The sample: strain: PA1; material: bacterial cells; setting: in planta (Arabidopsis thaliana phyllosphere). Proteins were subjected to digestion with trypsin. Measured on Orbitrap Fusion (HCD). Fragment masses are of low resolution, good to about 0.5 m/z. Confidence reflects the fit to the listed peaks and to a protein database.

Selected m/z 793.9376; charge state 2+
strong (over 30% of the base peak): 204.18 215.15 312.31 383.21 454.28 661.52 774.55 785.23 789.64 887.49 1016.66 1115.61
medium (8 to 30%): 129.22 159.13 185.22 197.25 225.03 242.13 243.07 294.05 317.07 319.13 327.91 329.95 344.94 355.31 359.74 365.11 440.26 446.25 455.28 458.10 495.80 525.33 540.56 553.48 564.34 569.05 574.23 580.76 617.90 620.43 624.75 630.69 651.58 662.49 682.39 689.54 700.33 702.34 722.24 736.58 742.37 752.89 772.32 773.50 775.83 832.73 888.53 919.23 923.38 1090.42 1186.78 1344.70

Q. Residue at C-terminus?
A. G, that is, glycine.

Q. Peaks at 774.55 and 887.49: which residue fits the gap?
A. The residue mass of leucine or isoleucine (L/I) is 113.08, which matches the gap of 112.94.

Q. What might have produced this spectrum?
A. ELSAAVEILSQELKG (99%)

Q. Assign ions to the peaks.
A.
785.23: precursor-H2O++
204.18: y(2)
661.52: y(6)
454.28: b(5)-H2O
1016.66: y(9)
215.15: a(2)
774.55: y(7)
383.21: b(4)-H2O
1115.61: y(10)
312.31: b(3)-H2O
887.49: y(8)
574.23: y(5)
1186.78: y(11)
682.39: b(7)-H2O
888.53: y(8) 13C
553.48: b(6)-H2O
700.33: b(7)
317.07: y(3)
455.28: b(5)-H2O 13C
446.25: y(4)
1344.70: y(13)
662.49: y(6) 13C

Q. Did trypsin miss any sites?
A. Uncut after K14; total 1.

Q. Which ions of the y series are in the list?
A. y2, y3, y4, y5, y6, y7, y8, y9, y10, y11 and y13.